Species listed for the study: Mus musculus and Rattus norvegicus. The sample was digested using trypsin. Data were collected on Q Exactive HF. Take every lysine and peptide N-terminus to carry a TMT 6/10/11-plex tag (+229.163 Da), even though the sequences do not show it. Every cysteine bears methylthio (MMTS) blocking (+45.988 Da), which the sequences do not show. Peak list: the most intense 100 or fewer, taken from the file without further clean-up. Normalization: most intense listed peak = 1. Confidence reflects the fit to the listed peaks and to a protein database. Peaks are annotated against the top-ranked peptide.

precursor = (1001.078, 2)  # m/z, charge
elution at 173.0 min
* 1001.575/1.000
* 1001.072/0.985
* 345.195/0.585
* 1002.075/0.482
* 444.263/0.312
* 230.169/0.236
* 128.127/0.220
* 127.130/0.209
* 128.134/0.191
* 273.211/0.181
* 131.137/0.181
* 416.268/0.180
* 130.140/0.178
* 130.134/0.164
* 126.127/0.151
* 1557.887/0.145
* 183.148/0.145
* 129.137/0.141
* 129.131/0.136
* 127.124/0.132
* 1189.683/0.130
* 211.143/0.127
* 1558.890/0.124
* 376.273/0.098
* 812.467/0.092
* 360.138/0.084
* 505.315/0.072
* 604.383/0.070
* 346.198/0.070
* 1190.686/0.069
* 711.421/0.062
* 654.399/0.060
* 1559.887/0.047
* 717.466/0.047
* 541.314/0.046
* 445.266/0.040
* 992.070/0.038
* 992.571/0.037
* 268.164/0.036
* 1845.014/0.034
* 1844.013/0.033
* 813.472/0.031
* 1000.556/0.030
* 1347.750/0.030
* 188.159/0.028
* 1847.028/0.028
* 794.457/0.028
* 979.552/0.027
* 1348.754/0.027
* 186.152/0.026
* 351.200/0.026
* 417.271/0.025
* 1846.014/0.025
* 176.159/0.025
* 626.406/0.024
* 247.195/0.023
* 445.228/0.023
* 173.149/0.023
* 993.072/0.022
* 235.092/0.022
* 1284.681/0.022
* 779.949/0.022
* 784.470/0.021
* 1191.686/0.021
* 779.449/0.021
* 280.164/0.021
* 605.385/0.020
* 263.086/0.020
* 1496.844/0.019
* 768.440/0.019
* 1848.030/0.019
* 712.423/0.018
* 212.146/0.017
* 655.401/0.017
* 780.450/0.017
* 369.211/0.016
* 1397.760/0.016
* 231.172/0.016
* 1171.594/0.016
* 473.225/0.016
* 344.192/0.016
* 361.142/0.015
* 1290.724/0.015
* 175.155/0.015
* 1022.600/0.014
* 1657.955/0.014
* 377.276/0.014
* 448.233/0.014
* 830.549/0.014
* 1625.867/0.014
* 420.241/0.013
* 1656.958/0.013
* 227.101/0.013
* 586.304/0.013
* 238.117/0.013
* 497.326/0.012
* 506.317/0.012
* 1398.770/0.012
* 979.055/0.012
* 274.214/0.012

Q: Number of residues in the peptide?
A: Residues: 14.

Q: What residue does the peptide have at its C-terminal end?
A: K, that is, lysine.

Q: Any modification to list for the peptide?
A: None.

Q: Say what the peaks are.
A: y1 +K = 376.273 | y2 +E = 505.315 | y3 +V = 604.383 | y4 +I = 717.466 | y5 +I = 830.549 | y6 +C = 979.552 | y8 +PL = 1189.683 | y9 +T = 1290.724 | y10 +G = 1347.750 | y12 +PL = 1557.887 | y12^2+ = 779.449 | y13 +V = 1656.958 | b1 +D = 345.195 | b2 +V = 444.263 | b3 +P = 541.314 | b4 +L = 654.399 | b5 +G = 711.421 | b6 +T = 812.467 | b8 +PL = 1022.600 | b9 +C = 1171.594 | b10 +I = 1284.681 | b11 +I = 1397.760 | b12 +V = 1496.844 | b13 +E = 1625.867 | b6-18 = 794.457 | a2 = 416.268 | a4 = 626.406 | a6 = 784.470 | precursor-18^2+ = 992.070 | precursor^2+ = 1001.072 | internal PL-28 = 183.148 | internal PL = 211.143 | internal LC-28 = 235.092 | internal LC = 263.086 | internal PLG = 268.164 | internal PLC = 360.138 | internal PLGT = 369.211 | internal PLCI = 473.225 | internal PLCII = 586.304 | whole tag = 230.169 | reporter = 126.127 | reporter = 127.124 | reporter = 127.130 | reporter = 128.127 | reporter = 128.134 | reporter = 129.131 | reporter = 129.137 | reporter = 130.134 | reporter = 130.140 | reporter = 131.137 | internal PL isotope = 212.146 | whole tag isotope = 231.172 | b1 isotope = 346.198 | internal PLC isotope = 361.142 | y1 isotope = 377.276 | a2 isotope = 417.271 | b2 isotope = 445.266 | y2 isotope = 506.317 | y3 isotope = 605.385 | b4 isotope = 655.401 | b5 isotope = 712.423 | y12^2+ isotope = 779.949 | y12^2+ 2nd isotope = 780.450 | b6 isotope = 813.472 | precursor-18^2+ isotope = 992.571 | precursor-18^2+ 2nd isotope = 993.072 | precursor^2+ isotope = 1001.575 | precursor^2+ 2nd isotope = 1002.075 | y8 isotope = 1190.686 | y8 2nd isotope = 1191.686 | y10 isotope = 1348.754 | b11 isotope = 1398.770 | y12 isotope = 1558.890 | y12 2nd isotope = 1559.887 | y13 isotope = 1657.955

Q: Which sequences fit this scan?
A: DVPLGTPLCIIVEK
Match confidence: 0.99

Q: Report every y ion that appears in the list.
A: y1, y2, y3, y4, y5, y6, y8, y9, y10, y12 and y13.

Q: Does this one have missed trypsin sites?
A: Count: 0.

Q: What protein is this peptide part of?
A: Dihydrolipoyllysine-residue acetyltransferase component of pyruvate dehydrogenase complex, mitochondrial (Dlat, P08461, Rattus norvegicus), residues 273 to 286.